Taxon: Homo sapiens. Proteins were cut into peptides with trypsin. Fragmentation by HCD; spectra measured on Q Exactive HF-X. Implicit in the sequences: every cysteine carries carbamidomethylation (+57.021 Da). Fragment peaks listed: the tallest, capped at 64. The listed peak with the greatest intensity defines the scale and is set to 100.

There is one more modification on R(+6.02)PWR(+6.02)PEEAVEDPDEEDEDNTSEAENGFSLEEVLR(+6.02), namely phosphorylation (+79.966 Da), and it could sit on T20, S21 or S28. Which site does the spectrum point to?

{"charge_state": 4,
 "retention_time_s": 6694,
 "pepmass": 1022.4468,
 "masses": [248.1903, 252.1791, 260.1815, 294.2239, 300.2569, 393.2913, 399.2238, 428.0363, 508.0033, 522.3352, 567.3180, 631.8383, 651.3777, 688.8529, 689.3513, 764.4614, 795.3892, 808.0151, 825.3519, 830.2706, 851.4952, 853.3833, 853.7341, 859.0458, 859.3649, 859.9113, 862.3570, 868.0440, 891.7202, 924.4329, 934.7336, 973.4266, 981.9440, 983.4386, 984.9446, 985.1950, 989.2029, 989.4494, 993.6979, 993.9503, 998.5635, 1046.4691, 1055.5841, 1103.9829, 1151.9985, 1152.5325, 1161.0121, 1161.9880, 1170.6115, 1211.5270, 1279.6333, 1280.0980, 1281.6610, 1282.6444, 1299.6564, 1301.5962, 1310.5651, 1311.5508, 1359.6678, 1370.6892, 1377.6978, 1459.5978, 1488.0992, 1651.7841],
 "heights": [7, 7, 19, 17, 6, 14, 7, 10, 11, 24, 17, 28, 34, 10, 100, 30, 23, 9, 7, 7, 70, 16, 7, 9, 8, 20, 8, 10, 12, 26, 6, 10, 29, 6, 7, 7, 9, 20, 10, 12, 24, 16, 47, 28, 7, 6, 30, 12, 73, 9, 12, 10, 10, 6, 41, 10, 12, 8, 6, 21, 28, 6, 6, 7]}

The signal assigned to b20^3+ at 808.0151 and b20^2+ at 1211.5270 is compatible with S21 and not with T20. The modification must be on S21, not on S28, to fit y7 at 851.4952, y8 at 998.5635 and y9 at 1055.5841. The answer is S21, corresponding to R(+6.02)PWR(+6.02)PEEAVEDPDEEDEDNTS(+79.97)EAENGFSLEEVLR(+6.02).

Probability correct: 85%
Could also be: R(+6.02)PWR(+6.02)PEEAVEDPDEEDEDNT(+79.97)SEAENGFSLEEVLR(+6.02) (5%)
Peak assignments (best match): 294.22 = y2 | 393.29 = y3 | 522.34 = y4 | 651.38 = y5 | 764.46 = y6 | 851.50 = y7 | 998.56 = y8 | 1055.58 = y9 | 260.18 = b2 | 567.32 = b9^2+ | 631.84 = b10^2+ | 1377.70 = b11 | 689.35 = b11^2+ | 795.39 = b13^2+ | 859.91 = b14^2+ | 924.43 = b15^2+ | 981.94 = b16^2+ | 1046.47 = b17^2+ | 1103.98 = b18^2+ | 1161.01 = b19^2+ | 1211.53 = b20^2+ | 808.02 = b20^3+ | 1459.60 = b24^2+ | 973.43 = b16-17^2+ | 1152.00 = b19-18^2+ | 1310.57 = b22-98^2+